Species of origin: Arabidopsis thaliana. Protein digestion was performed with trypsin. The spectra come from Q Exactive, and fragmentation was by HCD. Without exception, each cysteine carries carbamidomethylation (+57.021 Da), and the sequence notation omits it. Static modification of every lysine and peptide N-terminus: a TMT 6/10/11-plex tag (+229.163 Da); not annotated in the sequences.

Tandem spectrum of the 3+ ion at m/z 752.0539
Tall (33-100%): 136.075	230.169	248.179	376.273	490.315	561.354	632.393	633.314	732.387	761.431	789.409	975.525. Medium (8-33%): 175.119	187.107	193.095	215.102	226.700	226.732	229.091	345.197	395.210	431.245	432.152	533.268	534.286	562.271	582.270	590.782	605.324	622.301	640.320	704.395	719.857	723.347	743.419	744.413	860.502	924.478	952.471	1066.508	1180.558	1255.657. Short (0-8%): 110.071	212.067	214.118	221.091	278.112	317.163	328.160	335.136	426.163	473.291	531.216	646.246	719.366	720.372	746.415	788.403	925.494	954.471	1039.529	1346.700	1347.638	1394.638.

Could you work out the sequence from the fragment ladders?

A precursor at m/z 752.0539 with charge 3+ means a neutral mass of 2253.140 Da.

Beginning at water plus a proton (19.018), read the y ions from the C-terminus:
y1 376.273: +357.255 = K(+229.16)
y2 490.315: +114.042 = N
y3 561.354: +71.039 = A
y4 632.393: +71.039 = A
y5 761.431: +129.038 = E
y6 860.502: +99.071 = V
y7 975.525: +115.023 = D
From the last y ion to the whole peptide (MH+): 1278.62 = residues left unassigned

b series | from N-terminus | start H+ (1.007):
b2 431.245: +430.238 = a mass that would fit N + S, after taking off the terminal +229.16
b4 633.314: +202.069 = a mass that would fit A + M, or D + S
b5 732.387: +99.073 = V
b6 789.409: +57.022 = G
b7 952.471: +163.062 = Y
b8 1066.508: +114.037 = N
b9 1180.558: +114.050 = N
b11 1394.638: +214.080 = a mass that would fit D + V

Joining the ladders at b 1180.558 and y 975.525: 99.07 = V

Sequence with mass gaps: <gap 430.238><gap 202.069>VGYNNVDVEAANK.

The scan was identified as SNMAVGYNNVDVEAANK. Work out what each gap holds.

430.238: (tmt)-SN, 430.238 by calculation
202.069: MA, 202.078 by calculation
Calculated mass 2253.147 Da; observed 2253.140 Da.

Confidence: secure
Peak annotations:
mz,ion
376.273,y1
490.315,y2
561.354,y3
632.393,y4
761.431,y5
860.502,y6
975.525,y7
431.245,b2
633.314,b4
732.387,b5
789.409,b6
952.471,b7
1066.508,b8
1180.558,b9
1394.638,b11
473.291,y2-NH3
743.419,y5-H2O
744.413,y5-NH3
534.286,a3
605.324,a4
704.395,a5
924.478,a7
187.107,VD-CO internal
193.095,GY-CO internal
214.118,NV internal
215.102,VD internal
221.091,GY internal
229.091,NN internal
278.112,YN internal
328.160,NNV internal
335.136,GYN internal
136.075,Y immonium
230.169,tag ion
925.494,a7 iso1